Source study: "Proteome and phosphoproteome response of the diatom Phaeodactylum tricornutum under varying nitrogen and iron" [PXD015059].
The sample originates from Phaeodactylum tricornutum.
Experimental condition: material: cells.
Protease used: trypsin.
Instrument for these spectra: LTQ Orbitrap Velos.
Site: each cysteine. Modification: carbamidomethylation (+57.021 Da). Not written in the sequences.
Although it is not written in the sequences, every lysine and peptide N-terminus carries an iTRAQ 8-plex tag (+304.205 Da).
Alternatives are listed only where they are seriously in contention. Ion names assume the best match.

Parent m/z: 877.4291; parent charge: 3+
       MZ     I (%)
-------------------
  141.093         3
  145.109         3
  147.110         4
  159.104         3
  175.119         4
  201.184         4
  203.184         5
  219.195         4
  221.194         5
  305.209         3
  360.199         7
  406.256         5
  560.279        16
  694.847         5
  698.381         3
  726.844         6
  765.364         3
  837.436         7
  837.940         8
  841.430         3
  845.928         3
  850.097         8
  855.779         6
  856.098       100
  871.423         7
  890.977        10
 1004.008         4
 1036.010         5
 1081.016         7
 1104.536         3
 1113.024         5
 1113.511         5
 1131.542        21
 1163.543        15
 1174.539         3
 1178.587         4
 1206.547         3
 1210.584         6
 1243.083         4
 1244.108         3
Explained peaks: 175.119 is y1 +R, 360.199 is y4 +GAG, 560.279 is y6 +AE, 726.844 is y13++, 1113.024 is y21++, 406.256 is b1 +T, 1178.587 is b9, 1036.010 is b16++, 694.847 is y13-CH4SO++, 1081.016 is y21-CH4SO++, 856.098 is p-CH4SO+++, 871.423 is p-H2O+++
Candidates:
#1 TGNTGNVTQ[+0.9840]VRVEFM[+15.9949]DAEGAGR (prob. 0.45)
#2 TGNTGN[+0.9840]VTQVRVEFM[+15.9949]DAEGAGR (prob. 0.05)
#3 TGN[+0.9840]TGNVTQVRVEFM[+15.9949]DAEGAGR (prob. 0.05)
The peaks do not settle the modification site.
Neutral mass: 2629.265 Da